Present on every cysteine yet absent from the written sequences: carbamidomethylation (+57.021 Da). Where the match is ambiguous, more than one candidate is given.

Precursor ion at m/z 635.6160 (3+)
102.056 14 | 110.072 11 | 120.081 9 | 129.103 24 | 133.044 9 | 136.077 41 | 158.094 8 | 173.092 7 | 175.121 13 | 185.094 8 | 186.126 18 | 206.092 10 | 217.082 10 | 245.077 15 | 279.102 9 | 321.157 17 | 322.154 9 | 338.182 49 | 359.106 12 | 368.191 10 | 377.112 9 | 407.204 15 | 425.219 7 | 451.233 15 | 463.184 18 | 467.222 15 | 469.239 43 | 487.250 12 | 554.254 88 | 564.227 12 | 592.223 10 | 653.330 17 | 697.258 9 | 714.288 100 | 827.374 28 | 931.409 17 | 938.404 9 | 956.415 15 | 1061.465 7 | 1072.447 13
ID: EAGKTPSYDELCSEYR
Confidence: 0.99
PTMs: only the fixed ones
Formula: C80H121N21O31S
Theoretical neutral mass: 1903.8258 Da
Error: +0.2 ppm
Share of listed intensity explained: 80%
Bonds covered: 8 of 15
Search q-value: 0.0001
Order not fixed by the main ion series: E1-T5, P6-D9
Ion assignments: 102.056 a(1); 133.044 C(cam) immonium; 136.077 Y immonium; 158.094 y(1)-NH3; 173.092 a(2); 175.121 y(1); 185.094 b(4)-NH3++; 186.126 internal GK; 217.082 internal SE; 245.077 internal DE; 321.157 y(2)-NH3; 338.182 y(2); 368.191 b(4)-H2O; 377.112 internal CSE; 463.184 internal PSYD; 467.222 y(3); 469.239 b(5)-H2O; 487.250 b(5); 554.254 y(4); 592.223 internal PSYDE; 653.330 b(7)-H2O; 697.258 y(5)-NH3; 714.288 y(5); 827.374 y(6); 931.409 b(9)-H2O; 938.404 y(7)-H2O; 956.415 y(7)

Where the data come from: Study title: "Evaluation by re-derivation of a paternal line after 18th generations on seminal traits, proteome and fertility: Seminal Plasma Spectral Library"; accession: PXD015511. Species sampled: Oryctolagus cuniculus. Conditions of this sample: strain: paternal line R; material: seminal plasma; extract: 1D SDS-PAGE gel slices, in-gel trypsin digest. Protease: trypsin. Instrument used: TripleTOF 5600.